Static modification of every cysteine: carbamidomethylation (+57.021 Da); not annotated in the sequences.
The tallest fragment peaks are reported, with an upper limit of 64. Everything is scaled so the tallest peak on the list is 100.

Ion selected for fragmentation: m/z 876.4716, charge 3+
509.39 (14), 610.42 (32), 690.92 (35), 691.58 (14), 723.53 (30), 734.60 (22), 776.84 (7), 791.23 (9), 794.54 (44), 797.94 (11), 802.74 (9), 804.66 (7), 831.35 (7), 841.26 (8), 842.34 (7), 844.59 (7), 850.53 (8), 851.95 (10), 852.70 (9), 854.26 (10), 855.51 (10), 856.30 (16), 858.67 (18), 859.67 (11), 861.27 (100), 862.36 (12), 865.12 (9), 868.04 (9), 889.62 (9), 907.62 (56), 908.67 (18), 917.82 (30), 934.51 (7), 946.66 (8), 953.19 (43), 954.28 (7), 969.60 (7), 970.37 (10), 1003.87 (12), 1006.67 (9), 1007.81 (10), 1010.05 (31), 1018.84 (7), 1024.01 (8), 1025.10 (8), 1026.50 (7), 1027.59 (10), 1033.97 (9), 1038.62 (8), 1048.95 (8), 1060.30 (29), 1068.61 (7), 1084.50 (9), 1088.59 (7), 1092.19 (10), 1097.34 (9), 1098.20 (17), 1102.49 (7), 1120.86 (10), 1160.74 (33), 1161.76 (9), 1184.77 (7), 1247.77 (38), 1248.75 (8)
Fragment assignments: y4 509.39, y5 610.42, y6 723.53, y7 794.54, y8 907.62, y9 1006.67, y10 1120.86, y12(2+) 690.92, y13(2+) 734.60, y17(2+) 970.37, y18(2+) 1027.59, y19(2+) 1084.50, b8 946.66, b10 1160.74, b11 1247.77, b15(2+) 861.27, b16(2+) 917.82, b17(2+) 953.19, b19(2+) 1060.30, y8-18 889.62, b14-18(2+) 802.74, y8 M+1 908.67, b10 M+1 1161.76
Candidate: IAYLLDEKDVSPYNVLAITFTNK 0.99
PTMs: none
Precursor error: +1.4 ppm
Explained intensity: 60%
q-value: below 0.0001
Protein: ATP-dependent DNA helicase PcrA (pcrA, P64318)
Observed mass: 2626.393 Da
Order not fixed by the main ion series: I1-L4, E7-K8, D9-V10, P12-Y13, F20-K23

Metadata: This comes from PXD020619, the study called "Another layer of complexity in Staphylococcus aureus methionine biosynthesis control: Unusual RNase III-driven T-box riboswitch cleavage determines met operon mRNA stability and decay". The biological material was derived from Staphylococcus aureus subsp. aureus str. Newman. The sample: strain: Newman; material: cells; medium: chemically defined medium without methionine; treatment: methionine addition after methionine deprivation; dose: 10 mM methionine; time: 60 min after methionine addition; method: Orbitrap Elite, label-free. The protease used was trypsin. Fragmented by CID. Low-resolution MS/MS; allow 0.5 m/z on fragment masses.